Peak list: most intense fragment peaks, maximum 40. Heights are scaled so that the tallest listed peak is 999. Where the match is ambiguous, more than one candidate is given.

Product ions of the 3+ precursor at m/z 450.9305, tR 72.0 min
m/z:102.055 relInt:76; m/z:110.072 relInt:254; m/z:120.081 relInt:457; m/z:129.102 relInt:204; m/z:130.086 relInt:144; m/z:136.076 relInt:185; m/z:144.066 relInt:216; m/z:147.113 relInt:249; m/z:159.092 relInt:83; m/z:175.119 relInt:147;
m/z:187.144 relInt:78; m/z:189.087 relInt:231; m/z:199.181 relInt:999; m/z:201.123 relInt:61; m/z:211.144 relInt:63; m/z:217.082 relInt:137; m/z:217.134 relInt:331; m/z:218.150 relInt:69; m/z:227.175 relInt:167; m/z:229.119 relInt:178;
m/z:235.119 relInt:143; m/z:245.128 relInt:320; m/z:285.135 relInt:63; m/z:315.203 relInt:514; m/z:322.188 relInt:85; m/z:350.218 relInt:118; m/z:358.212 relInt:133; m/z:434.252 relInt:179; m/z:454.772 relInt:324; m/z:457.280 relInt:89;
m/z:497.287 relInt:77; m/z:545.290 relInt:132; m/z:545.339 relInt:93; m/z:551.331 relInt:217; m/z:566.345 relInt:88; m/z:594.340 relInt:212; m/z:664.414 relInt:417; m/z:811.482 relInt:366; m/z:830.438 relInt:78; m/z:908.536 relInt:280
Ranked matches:
1. IIDTPFLVHPAK, 0.99
Modified residues: none
Chemical formula: C65H103N15O16
Mass error: -0.8 ppm
Intensity explained: 83%
Cleavages seen: 8 of 11
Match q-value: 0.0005
What each peak is: {"y1": 147.113, "y2": 218.150, "y3": 315.203, "y5": 551.331, "y6": 664.414, "y7": 811.482, "y8": 908.536, "y8^2": 454.772, "b2": 227.175, "y1-18": 129.102, "y1-17": 130.086, "y2-17": 201.123, "y4-18": 434.252, "a2": 199.181, "internal DT-28": 189.087, "internal DT": 217.082, "internal PF-28": 217.134, "internal ID": 229.119, "internal HP": 235.119, "internal PF": 245.128, "internal LVH": 350.218, "internal PFL": 358.212, "internal PFLV": 457.280, "internal FLVH": 497.287, "internal PFLVH": 594.340, "H immonium": 110.072, "F immonium": 120.081}

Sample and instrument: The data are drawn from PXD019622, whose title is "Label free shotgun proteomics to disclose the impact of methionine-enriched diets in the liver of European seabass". Taxon: Dicentrarchus labrax. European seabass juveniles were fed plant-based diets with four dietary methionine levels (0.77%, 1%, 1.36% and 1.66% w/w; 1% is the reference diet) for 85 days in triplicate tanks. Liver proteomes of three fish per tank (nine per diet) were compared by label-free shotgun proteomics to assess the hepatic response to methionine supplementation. Experimental condition: material: liver; time: 85 days of feeding. Peptides were produced with trypsin as the protease. The experiment used Q Exactive as its mass spectrometer.